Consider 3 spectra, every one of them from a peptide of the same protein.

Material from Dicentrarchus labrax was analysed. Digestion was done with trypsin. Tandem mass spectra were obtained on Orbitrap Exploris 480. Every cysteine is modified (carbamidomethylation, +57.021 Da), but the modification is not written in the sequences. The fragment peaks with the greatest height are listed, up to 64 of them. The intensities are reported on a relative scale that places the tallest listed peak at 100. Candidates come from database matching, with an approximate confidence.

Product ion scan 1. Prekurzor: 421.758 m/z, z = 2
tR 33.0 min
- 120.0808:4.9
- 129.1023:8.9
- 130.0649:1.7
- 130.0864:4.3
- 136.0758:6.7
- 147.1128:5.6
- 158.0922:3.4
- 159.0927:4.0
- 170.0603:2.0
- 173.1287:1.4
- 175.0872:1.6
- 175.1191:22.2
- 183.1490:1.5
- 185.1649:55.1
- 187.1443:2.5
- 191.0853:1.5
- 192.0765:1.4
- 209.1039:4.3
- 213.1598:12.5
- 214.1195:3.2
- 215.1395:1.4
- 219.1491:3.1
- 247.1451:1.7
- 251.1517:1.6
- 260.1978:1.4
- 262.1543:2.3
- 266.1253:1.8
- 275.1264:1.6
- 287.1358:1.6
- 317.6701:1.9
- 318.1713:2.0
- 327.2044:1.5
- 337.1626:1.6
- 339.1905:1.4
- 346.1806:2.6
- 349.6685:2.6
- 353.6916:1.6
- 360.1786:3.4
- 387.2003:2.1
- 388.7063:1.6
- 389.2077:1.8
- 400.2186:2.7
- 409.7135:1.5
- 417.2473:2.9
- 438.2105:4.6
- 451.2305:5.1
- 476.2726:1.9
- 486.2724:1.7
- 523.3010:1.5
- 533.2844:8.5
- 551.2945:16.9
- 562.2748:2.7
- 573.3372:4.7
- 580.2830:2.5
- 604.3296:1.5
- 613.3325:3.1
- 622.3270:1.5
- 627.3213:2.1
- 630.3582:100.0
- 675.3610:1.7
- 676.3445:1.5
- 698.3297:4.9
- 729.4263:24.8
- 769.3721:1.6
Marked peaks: y1 = 175.12 | y3 = 417.25 | y5 = 573.34 | y6 = 630.36 | y7 = 729.43 | b2 = 213.16 | b4 = 327.20 | y1-NH3 = 158.09 | y2-NH3 = 287.14 | y3-NH3 = 400.22 | y6-NH3 = 613.33 | a2 = 185.16 | VGG internal = 214.12
Potential peptides: {"IVGGVLER": "99%"}

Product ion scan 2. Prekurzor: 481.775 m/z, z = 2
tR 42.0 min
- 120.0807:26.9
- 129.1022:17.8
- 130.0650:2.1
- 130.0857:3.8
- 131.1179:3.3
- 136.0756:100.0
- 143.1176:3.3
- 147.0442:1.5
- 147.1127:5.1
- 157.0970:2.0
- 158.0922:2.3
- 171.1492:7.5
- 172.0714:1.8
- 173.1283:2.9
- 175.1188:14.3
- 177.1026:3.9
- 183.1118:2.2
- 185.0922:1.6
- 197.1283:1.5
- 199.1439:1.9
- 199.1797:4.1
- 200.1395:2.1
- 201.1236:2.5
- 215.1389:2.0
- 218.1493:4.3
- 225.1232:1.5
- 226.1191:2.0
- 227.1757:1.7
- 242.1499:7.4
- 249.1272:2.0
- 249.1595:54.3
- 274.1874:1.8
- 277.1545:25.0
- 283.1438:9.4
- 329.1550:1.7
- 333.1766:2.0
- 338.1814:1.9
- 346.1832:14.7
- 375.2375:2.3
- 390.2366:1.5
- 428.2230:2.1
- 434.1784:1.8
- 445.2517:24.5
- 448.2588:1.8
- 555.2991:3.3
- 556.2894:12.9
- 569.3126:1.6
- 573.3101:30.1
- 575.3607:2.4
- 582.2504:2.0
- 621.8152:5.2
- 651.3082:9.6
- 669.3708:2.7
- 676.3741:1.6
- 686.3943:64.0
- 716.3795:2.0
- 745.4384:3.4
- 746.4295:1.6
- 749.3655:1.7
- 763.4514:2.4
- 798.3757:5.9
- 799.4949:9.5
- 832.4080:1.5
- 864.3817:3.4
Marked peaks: y1 = 175.12 | y3 = 346.18 | y4 = 445.25 | y5 = 573.31 | y6 = 686.39 | b2 = 277.15 | b3 = 390.24 | y1-NH3 = 158.09 | y3-NH3 = 329.16 | y4-NH3 = 428.22 | y5-NH3 = 556.29 | y6-NH3 = 669.37 | a2 = 249.16 | VG-CO internal = 129.10 | VG internal = 157.10 | GN internal = 172.07 | LL-CO internal = 199.18 | LL internal = 227.18 | LQ internal = 242.15 | imm(Y) = 136.08
Potential peptides: {"YLLQVGNR": "99%"}

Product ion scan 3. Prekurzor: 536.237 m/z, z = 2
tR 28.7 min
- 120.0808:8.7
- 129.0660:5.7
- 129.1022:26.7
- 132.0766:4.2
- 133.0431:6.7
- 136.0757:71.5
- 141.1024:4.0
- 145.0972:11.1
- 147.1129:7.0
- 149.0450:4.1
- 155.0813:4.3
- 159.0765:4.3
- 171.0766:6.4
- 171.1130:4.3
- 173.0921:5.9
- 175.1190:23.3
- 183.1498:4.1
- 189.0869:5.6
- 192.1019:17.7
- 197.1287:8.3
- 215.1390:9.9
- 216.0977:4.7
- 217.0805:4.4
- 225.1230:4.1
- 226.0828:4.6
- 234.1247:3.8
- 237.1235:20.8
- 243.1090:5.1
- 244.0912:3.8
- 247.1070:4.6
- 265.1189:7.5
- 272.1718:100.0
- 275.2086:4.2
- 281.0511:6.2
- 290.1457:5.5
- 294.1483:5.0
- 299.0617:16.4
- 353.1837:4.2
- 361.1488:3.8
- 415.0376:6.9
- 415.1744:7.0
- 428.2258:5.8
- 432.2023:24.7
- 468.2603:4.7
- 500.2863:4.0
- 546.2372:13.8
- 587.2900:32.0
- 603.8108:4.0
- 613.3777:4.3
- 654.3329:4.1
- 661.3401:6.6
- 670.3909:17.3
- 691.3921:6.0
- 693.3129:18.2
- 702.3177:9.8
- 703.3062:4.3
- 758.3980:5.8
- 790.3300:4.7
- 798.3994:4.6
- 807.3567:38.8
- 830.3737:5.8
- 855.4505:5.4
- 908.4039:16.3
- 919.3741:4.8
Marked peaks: y1 = 175.12 | y3 = 432.20 | y5 = 693.31 | y6 = 807.36 | y7 = 908.40 | b2 = 265.12 | y3-NH3 = 415.17 | y6-NH3 = 790.33 | b2-H2O = 247.11 | b3-H2O = 361.15 | a2 = 237.12 | imm(F) = 120.08 | imm(C(cam)) = 133.04 | imm(Y) = 136.08
Potential peptides: {"YTNFNPCR": "99%"}

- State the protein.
  Coagulation factor VII (LOC127362789, A0A8P4GHE6).

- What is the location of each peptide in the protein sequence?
  YTNFNPCR (89-96), IVGGVLER (257-264), YLLQVGNR (372-379).

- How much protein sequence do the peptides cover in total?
  Of the 498 residues in the protein, the peptides cover 24, or 5%.